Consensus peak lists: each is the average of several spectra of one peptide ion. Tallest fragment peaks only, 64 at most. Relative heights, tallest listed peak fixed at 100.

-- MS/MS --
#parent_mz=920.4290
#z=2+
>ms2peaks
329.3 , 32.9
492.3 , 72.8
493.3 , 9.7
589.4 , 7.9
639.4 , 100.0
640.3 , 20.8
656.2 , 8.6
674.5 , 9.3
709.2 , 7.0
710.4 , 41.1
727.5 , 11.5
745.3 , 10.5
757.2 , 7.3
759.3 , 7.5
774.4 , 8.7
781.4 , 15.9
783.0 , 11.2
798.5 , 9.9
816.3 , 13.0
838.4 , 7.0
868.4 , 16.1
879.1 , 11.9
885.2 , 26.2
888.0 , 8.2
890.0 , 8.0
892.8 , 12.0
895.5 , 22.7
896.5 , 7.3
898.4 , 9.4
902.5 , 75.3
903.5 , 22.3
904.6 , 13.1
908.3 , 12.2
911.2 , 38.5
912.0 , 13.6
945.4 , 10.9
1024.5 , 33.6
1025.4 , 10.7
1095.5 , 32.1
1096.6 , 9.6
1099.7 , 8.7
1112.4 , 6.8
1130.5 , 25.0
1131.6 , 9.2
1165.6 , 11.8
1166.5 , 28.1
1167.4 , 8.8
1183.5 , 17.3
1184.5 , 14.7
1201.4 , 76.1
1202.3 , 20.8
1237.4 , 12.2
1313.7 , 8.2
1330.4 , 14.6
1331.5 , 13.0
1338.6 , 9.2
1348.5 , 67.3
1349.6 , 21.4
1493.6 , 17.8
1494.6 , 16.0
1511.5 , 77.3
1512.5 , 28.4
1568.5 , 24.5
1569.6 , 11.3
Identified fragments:
  329.3 y3
  492.3 y4
  639.4 y5
  710.4 y6
  781.4 y7
  895.5 y8
  1024.5 y9
  1095.5 y10
  1166.5 y11
  1237.4 y12
  1338.6 y13
  674.5 b7
  745.3 b8
  816.3 b9
  945.4 b10
  1130.5 b12
  1201.4 b13
  1348.5 b14
  1511.5 b15
  1568.5 b16
  656.2 b7-H2O
  727.5 b8-H2O
  798.5 b9-H2O
  1112.4 b12-H2O
  1183.5 b13-H2O
  1493.6 b15-H2O
  911.2 precursor-H2O²⁺
  493.3 y4+i
  640.3 y5+i
  896.5 y8+i
  1025.4 y9+i
  1096.6 y10+i
  1131.6 b12+i
  1167.4 y11+i
  1202.3 b13+i
  1349.6 b14+i
  1512.5 b15+i
  1569.6 b16+i
Proposed sequence: DLDSATAAAENAAFYGPR
Match probability: 0.99
Bonds covered: 12 of 17
From protein: Uncharacterized membrane protein P31B10.04 (SPCP31B10.04, Q9USH0)
Position in protein: 180-197
Residues the ladder does not order: D1-A5, P17-R18

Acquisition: Source species: Schizosaccharomyces pombe. Tandem mass spectra were obtained by CID. Fragment m/z values are accurate only to about 0.5.